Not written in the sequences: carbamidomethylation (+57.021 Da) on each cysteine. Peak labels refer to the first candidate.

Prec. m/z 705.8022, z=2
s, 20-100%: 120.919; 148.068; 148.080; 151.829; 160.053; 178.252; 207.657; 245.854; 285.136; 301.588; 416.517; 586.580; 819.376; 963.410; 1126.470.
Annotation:
y9	963.410
y10 +Y	1126.470
b2 +FH	285.136
First choice: FHYGGCQGTNNR, uncertain

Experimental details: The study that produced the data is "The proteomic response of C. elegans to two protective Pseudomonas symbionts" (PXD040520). The specimen is from Caenorhabditis elegans. Sample conditions: material: whole body; genotype: wild type; treatment: Escherichia coli OP50 (control); time: 12 h post L4 (young adult); medium: peptone-free medium plates. The peptides come from proteins digested with trypsin. Instrument: Orbitrap Fusion Lumos; fragmentation: HCD.